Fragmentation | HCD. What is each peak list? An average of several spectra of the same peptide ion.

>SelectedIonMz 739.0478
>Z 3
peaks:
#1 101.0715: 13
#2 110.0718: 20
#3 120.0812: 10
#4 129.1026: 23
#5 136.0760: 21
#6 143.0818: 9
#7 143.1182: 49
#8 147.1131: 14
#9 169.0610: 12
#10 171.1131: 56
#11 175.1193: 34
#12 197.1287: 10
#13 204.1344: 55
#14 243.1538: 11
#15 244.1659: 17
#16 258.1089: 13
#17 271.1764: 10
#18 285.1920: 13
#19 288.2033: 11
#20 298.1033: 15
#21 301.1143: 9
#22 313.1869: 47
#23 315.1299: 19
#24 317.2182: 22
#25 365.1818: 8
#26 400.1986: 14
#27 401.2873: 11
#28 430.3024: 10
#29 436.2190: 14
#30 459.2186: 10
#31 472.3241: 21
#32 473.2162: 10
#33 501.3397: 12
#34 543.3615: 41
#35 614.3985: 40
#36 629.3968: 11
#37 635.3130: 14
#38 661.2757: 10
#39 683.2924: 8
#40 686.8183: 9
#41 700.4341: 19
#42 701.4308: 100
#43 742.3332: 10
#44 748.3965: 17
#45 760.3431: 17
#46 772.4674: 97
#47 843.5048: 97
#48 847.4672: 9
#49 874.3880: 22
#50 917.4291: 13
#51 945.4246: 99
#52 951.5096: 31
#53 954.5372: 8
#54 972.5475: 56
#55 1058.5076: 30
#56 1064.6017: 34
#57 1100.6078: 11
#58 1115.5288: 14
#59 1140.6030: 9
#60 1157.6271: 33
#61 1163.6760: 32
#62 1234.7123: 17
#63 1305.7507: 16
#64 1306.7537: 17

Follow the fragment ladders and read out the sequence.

Precursor: m/z 739.0478; charge: 3+; neutral mass: 2214.122 Da.

From a start of water plus a proton (19.018), the y ions read from the C-terminal end:
y1 175.1193: +156.1015 = R
y2 288.2033: +113.0840 = L/I
y3 401.2873: +113.0840 = L/I
y4 472.3241: +71.0368 = A
y5 543.3615: +71.0374 = A
y6 614.3985: +71.0370 = A
y7 701.4308: +87.0323 = S
y8 772.4674: +71.0366 = A
y9 843.5048: +71.0374 = A
y10 972.5475: +129.0427 = E
y11 1100.6078: +128.0603 = Q
y12 1157.6271: +57.0193 = G
Step from the last y ion to MH+: 1057.50 = unidentified residues

b ions, from the N-terminus, starting at a proton (1.007):
b? 400.1986: +399.1913 = unidentified residues
b? 661.2757: +261.0771 = a gap consistent with M(+15.99) + N
b? 760.3431: +99.0674 = V
b? 874.3880: +114.0449 = a gap consistent with N, or G + G
b? 945.4246: +71.0366 = A
b? 1058.5076: +113.0830 = L/I
b? 1115.5288: +57.0212 = G

So far the sequence reads <399.1913><261.0771>V<114.0449>ALGQEAASAAALLR, with masses in place of the unread parts. Read L as L or I.

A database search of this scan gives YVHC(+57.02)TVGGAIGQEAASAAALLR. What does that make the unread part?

- YVH: calculated 399.191, observed 399.1913
- C(+57.02)T: calculated 261.078, observed 261.0771
- GG: calculated 114.043, observed 114.0449
The peptide's calculated mass is 2214.122 Da.

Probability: 0.99
Interpreted peaks:
101.07: imm(Q)
110.07: imm(H)
136.08: imm(Y)
143.08: AA internal
143.12: IG-CO internal
171.11: IG internal
175.12: y1
258.11: QE internal
271.18: y2-NH3
288.20: y2
315.13: GQE internal
400.20: b3
401.29: y3
472.32: y4
473.22: b9 2+
543.36: y5
614.40: y6
661.28: b5
686.82: b13 2+
701.43: y7
742.33: b6-H2O
760.34: b6
772.47: y8
843.50: y9
874.39: b8
917.43: a9
945.42: b9
954.54: y10-H2O
972.55: y10
1058.51: b10
1100.61: y11
1115.53: b11
1140.60: y12-NH3
1157.63: y12